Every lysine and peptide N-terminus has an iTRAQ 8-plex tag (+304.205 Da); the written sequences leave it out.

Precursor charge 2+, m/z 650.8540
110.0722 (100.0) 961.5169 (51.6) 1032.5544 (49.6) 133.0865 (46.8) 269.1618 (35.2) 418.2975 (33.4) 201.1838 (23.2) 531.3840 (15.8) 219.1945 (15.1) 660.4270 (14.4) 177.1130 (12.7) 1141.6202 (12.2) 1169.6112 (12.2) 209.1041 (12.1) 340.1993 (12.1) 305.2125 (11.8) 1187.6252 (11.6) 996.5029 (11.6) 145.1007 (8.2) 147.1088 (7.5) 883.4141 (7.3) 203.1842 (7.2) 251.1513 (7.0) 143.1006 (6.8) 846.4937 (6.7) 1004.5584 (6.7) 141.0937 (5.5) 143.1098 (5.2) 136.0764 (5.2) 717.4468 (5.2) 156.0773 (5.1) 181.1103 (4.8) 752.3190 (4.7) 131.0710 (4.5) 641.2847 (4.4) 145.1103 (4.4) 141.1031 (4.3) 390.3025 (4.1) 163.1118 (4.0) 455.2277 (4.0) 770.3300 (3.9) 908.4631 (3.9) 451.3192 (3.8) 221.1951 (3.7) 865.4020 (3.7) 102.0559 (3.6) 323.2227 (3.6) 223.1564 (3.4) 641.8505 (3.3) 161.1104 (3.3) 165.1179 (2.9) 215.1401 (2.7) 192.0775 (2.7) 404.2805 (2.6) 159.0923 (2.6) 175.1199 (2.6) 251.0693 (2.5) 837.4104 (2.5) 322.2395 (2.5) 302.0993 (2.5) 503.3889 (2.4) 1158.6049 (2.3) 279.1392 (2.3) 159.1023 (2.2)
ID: LLEGEDAHL [near certain]
Mods: only the fixed ones
Precursor mass error: -3.3 ppm
Share of listed intensity explained: 64%
Backbone bonds with an ion: 8 of 8
Precursor neutral mass: 1299.693 Da
Termini: one end was not made by the enzyme
Peak identities:
110.0722 (100.0)[imm. H] 961.5169 (51.6)[b6] 1032.5544 (49.6)[b7] 133.0865 (46.8)[unassigned] 269.1618 (35.2)[y2] 418.2975 (33.4)[b1] 201.1838 (23.2)[unassigned] 531.3840 (15.8)[b2] 219.1945 (15.1)[unassigned] 660.4270 (14.4)[b3] 177.1130 (12.7)[unassigned] 1141.6202 (12.2)[a8] 1169.6112 (12.2)[b8] 209.1041 (12.1)[int(AH)] 340.1993 (12.1)[y3] 305.2125 (11.8)[cleaved tag] 1187.6252 (11.6)[unassigned] 996.5029 (11.6)[unassigned] 145.1007 (8.2)[unassigned] 147.1088 (7.5)[unassigned] 883.4141 (7.3)[y8] 203.1842 (7.2)[unassigned] 251.1513 (7.0)[y2-H2O] 143.1006 (6.8)[unassigned] 846.4937 (6.7)[b5] 1004.5584 (6.7)[a7] 141.0937 (5.5)[unassigned] 143.1098 (5.2)[unassigned] 136.0764 (5.2)[unassigned] 717.4468 (5.2)[b4] 156.0773 (5.1)[unassigned] 181.1103 (4.8)[int(AH-CO)] 752.3190 (4.7)[y7-H2O] 131.0710 (4.5)[unassigned] 641.2847 (4.4)[y6] 145.1103 (4.4)[unassigned] 141.1031 (4.3)[unassigned] 390.3025 (4.1)[a1] 163.1118 (4.0)[unassigned] 455.2277 (4.0)[y4] 770.3300 (3.9)[y7] 908.4631 (3.9)[unassigned] 451.3192 (3.8)[unassigned] 221.1951 (3.7)[unassigned] 865.4020 (3.7)[y8-H2O] 102.0559 (3.6)[imm. E] 323.2227 (3.6)[unassigned] 223.1564 (3.4)[unassigned] 641.8505 (3.3)[prec-H2O 2+] 161.1104 (3.3)[unassigned] 165.1179 (2.9)[unassigned] 215.1401 (2.7)[unassigned] 192.0775 (2.7)[unassigned] 404.2805 (2.6)[unassigned] 159.0923 (2.6)[unassigned] 175.1199 (2.6)[unassigned] 251.0693 (2.5)[unassigned] 837.4104 (2.5)[unassigned] 322.2395 (2.5)[unassigned] 302.0993 (2.5)[int(GED)] 503.3889 (2.4)[a2] 1158.6049 (2.3)[unassigned] 279.1392 (2.3)[unassigned] 159.1023 (2.2)[unassigned]

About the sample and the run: Sample: Homo sapiens. Experimental condition: material: wound scraping; clinical group: neuropathic diabetic foot ulcer. Cleaved with trypsin. MS/MS acquired on Q Exactive. Where isotope peaks gave a fragment's charge, it was converted to its singly charged m/z.